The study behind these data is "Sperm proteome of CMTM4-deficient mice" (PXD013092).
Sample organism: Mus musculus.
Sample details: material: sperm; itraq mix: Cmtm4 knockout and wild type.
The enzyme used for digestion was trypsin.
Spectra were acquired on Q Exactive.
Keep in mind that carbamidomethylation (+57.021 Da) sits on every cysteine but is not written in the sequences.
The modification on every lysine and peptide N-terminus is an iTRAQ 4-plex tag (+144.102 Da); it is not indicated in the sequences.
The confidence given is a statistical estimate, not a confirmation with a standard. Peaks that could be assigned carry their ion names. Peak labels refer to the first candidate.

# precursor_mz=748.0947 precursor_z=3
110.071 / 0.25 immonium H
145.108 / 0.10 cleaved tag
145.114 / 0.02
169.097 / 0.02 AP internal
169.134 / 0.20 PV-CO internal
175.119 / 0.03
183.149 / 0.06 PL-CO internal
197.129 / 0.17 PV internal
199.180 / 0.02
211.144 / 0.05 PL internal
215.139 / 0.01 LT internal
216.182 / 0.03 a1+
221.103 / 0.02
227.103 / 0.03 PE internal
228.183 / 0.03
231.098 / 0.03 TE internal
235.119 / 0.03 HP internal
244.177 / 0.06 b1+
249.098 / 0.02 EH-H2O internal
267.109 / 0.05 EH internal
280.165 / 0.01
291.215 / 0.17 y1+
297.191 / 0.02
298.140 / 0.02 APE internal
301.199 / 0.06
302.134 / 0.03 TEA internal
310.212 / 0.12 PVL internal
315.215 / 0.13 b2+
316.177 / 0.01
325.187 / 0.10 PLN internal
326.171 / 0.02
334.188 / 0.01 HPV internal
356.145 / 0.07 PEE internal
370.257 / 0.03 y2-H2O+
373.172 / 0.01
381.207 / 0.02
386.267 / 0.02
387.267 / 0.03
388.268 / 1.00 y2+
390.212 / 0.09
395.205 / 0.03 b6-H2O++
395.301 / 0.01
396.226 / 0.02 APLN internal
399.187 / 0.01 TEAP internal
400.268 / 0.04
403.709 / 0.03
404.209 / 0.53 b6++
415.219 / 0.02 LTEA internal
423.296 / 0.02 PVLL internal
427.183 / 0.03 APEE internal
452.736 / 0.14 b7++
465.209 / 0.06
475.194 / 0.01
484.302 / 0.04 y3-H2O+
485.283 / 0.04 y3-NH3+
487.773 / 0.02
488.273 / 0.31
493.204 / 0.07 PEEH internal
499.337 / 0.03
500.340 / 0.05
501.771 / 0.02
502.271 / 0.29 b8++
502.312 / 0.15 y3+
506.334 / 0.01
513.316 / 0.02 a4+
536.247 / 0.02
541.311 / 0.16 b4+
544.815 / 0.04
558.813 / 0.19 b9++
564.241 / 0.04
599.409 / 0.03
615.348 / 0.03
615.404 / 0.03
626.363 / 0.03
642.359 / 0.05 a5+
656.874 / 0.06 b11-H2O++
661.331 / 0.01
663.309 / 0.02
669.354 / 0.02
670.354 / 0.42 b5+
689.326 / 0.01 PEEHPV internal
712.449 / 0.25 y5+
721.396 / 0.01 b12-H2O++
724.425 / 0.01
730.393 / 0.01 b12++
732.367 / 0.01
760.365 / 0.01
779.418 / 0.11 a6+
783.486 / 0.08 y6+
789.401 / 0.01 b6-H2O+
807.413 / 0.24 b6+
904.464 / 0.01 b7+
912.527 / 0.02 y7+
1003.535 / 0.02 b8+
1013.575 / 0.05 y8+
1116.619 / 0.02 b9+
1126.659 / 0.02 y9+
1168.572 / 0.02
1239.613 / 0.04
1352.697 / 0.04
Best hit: VAPEEHPVLLTEAPLNPK [confident, 99%]
Modified residues: only the fixed ones
Calculated mass: 2241.2613 Da
Precursor error: +0.5 ppm
Matched intensity: 81%
Backbone bonds with an ion: 15 of 17
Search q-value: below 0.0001
Measured neutral mass: 2241.262 Da
Order not shown by the fragments: P3-E4, P14-L15